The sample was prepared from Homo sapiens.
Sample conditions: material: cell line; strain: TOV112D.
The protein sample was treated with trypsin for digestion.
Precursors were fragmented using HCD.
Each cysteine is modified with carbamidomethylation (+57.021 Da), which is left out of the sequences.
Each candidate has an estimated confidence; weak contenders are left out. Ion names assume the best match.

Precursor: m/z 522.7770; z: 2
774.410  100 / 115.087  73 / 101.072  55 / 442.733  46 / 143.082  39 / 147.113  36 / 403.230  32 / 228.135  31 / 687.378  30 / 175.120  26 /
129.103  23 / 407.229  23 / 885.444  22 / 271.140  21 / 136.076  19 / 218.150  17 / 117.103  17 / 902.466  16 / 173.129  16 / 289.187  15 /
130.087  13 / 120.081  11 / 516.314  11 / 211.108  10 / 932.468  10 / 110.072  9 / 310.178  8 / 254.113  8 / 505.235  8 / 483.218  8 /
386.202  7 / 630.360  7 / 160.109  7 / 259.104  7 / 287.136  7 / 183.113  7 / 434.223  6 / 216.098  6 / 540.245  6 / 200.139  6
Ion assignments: immonium Q 101.072, a1 115.087, y1-H2O 129.103, y1-NH3 130.087, b1 143.082, y1 147.113, y2-H2O 200.139, int. QS 216.098, y2 218.150, int. NI 228.135, b2-NH3 254.113, int. SGN 259.104, b2 271.140, y3 289.187, y4-NH3 386.202, y4 403.230, y9-H2O^2 442.733, y5 516.314, y6 630.360, y7 687.378, y8 774.410, y9-NH3 885.444, y9 902.466
Interpretation: (carb)-VQSGNINAAK
Estimated confidence: 0.99
Calculated monoisotopic mass: 1043.5360 Da
Protein match: T-complex protein 1 subunit gamma (CCT3, P49368)
Position in protein: 22-31
Taxon: Homo sapiens
Precursor neutral mass: 1043.539 Da
Residues the ladder does not order: none